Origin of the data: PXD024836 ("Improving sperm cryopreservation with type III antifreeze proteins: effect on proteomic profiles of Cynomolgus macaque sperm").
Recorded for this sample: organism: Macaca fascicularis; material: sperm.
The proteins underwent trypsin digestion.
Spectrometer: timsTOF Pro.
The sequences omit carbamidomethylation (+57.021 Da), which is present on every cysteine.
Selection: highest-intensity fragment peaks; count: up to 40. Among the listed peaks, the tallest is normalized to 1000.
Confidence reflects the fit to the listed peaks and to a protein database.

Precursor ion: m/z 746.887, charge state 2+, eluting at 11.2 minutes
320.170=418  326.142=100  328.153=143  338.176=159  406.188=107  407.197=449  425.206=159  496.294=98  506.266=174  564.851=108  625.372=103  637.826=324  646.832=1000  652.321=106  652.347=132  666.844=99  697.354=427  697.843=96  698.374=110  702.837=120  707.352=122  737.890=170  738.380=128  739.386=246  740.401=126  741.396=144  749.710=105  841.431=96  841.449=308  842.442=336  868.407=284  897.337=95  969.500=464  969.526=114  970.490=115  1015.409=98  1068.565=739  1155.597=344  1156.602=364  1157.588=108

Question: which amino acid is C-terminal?
Arginine, written R.

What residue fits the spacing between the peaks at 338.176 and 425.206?
The peaks are 87.030 apart, matching serine (S) with residue mass 87.032.

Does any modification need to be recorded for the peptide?
No reportable modification.

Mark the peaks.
{"625.372": "y5", "740.401": "y6", "841.449": "y7", "969.500": "y8", "1068.565": "y9", "1155.597": "y10", "646.832": "y11^2", "697.354": "y12^2", "338.176": "b3", "425.206": "b4", "868.407": "b8", "637.826": "y11-H2O^2", "320.170": "b3-H2O", "407.197": "b4-H2O", "506.266": "b5-H2O", "737.890": "precursor-H2O^2", "738.380": "precursor-NH3^2", "326.142": "internal THS", "1156.602": "y10 M+1"}

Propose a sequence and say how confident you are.
VTHSVQTDLSHLR [99%]

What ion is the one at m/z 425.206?
The ion b4 gives the peak at m/z 425.206; it corresponds to the first 4 residues (VTHS), charge 1+.

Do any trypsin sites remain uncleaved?
Zero missed sites.

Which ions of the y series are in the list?
y5, y6, y7, y8, y9, y10, y11 and y12.